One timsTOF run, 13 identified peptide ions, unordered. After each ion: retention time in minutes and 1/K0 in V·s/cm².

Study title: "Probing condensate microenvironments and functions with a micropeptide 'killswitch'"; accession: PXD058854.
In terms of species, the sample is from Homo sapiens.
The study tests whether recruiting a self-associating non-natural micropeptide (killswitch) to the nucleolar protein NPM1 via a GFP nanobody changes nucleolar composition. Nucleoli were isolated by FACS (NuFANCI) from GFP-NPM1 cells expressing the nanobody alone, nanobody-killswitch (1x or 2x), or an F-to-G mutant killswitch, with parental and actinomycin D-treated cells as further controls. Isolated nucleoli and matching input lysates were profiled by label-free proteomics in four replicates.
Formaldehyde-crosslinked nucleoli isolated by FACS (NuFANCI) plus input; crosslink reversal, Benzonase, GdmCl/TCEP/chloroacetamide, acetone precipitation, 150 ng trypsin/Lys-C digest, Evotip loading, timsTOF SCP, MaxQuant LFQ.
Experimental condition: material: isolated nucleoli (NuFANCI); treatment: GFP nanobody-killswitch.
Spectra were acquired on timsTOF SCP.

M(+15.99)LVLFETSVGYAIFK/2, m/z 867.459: 58.8 min, 1/K0 1.116
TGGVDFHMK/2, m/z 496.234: 20.4 min, 1/K0 0.820
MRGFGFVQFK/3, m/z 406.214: 39.2 min, 1/K0 0.684
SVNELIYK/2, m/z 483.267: 26.1 min, 1/K0 0.807
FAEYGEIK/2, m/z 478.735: 22.8 min, 1/K0 0.798
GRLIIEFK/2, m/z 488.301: 32.6 min, 1/K0 0.850
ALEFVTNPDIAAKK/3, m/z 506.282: 33.1 min, 1/K0 0.824
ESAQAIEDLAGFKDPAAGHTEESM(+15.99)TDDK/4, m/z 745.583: 36.9 min, 1/K0 0.975
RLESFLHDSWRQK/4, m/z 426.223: 27.3 min, 1/K0 0.727
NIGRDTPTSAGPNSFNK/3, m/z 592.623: 18.5 min, 1/K0 0.793
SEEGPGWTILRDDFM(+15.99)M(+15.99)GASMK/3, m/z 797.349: 45.3 min, 1/K0 0.922
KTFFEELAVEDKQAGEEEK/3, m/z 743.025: 36.3 min, 1/K0 0.966
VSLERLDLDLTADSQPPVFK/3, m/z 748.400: 48.5 min, 1/K0 0.901